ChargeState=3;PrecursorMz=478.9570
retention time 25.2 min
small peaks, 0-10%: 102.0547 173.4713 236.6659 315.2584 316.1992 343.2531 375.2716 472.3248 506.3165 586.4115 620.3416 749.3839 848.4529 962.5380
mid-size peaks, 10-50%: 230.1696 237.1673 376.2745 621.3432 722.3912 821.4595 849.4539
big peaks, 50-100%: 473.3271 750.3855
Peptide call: (tmt)-LYDEVLPK(tmt)
Match probability: 0.99
Elemental formula: C62[13C]8H113N11[15N]2O18
Monoisotopic mass: 1433.8536 Da
Precursor mass error: -3.1 ppm
Cleavages seen: 7 of 7
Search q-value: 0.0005
Protein match: Acetoacetate-CoA ligase-like protein (CTHT_0026510, G0S6K2)
What each peak is: immonium E (102.0547) | intact tag (230.1696) | y2^2 (237.1673) | a1 (315.2584) | b1 (343.2531) | y1 (376.2745) | y2 (473.3271) | b2 (506.3165) | y3 (586.4115) | b3 (621.3432) | a4 (722.3912) | b4 (750.3855) | a5 (821.4595) | b5 (849.4539) | b6 (962.5380)

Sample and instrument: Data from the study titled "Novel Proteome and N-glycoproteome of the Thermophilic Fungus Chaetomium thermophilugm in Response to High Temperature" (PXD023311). The sample derives from Thermochaetoides thermophila. Sample details: strain: CGMCC 3.17990; material: mycelium; medium: CCM medium; time: 3 days growth; temperature: 30, 50 and 55 °C mixed in one TMT set; fraction: 18. Proteins were cut into peptides with trypsin. Instrument: Q Exactive Plus; fragmentation: HCD.